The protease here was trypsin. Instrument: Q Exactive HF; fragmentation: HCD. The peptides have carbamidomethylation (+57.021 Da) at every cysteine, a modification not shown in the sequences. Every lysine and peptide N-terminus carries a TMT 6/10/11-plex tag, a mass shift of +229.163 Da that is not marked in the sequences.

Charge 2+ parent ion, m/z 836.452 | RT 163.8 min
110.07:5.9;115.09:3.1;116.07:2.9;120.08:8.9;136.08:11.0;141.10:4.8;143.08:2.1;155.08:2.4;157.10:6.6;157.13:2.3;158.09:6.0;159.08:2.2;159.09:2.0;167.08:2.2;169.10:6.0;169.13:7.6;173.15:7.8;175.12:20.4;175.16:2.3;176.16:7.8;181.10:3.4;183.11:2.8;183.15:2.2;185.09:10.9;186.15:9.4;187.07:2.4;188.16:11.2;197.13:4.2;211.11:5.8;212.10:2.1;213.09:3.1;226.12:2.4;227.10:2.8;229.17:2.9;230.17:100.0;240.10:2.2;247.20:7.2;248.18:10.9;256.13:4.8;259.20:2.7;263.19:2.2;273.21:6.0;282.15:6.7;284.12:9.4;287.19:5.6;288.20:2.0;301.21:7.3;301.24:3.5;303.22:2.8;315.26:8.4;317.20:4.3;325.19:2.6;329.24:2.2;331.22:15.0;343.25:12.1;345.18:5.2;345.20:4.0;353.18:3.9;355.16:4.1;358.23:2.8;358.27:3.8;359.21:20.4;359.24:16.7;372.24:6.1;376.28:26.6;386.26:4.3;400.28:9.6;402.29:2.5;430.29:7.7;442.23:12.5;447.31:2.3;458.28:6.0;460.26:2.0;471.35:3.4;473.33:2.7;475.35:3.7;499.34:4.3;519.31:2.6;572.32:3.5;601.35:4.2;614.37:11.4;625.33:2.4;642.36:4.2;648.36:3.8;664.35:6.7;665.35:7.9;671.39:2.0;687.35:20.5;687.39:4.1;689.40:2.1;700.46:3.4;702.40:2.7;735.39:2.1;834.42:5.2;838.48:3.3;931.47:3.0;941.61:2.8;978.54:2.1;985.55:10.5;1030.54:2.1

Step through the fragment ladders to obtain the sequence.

Precursor (2+) at m/z 836.452: neutral mass 1670.889 Da.

The y series is read from the C-terminus and starts from water plus a proton (19.018):
y1 175.12: +156.10 = R
y2 288.20: +113.08 = L/I
y3 359.24: +71.04 = A
y? 642.36: +283.12 = perhaps P + W (order unknown)
y? 838.48: +196.12 = perhaps P + V (order unknown)
y? 985.55: +147.07 = F
Going from the last y ion to the whole peptide (MH+): 686.35 = a gap (residues unknown)

b series, N-terminal residue first, counted from a proton (1.007):
b1 359.21: +358.20 = E with the terminal +229.16
b2 458.28: +99.07 = V
b3 572.32: +114.04 = N
b4 687.35: +115.03 = D
b5 834.42: +147.07 = F
b6 931.47: +97.05 = P
b7 1030.54: +99.07 = V

Reading, N- to C-terminus: EVNDFPV[gap 283.12]ALR (unresolved stretches are given as masses). Leu and Ile weigh the same, so both are written L.

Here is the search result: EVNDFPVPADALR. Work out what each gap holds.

283.12: PAD, 283.117 by calculation
The peptide's calculated mass is 1670.883 Da.

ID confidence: very high, 99%
Fragment matches: {"120.08": "imm F", "158.09": "y1-17", "175.12": "y1", "230.17": "whole tag", "284.12": "internal-PAD", "288.20": "y2", "331.22": "a1", "355.16": "internal-PADA", "359.21": "b1", "359.24": "y3", "430.29": "a2", "458.28": "b2", "572.32": "b3", "625.33": "y6-17", "642.36": "y6", "687.35": "b4", "834.42": "b5", "838.48": "y8", "931.47": "b6", "985.55": "y9", "1030.54": "b7"}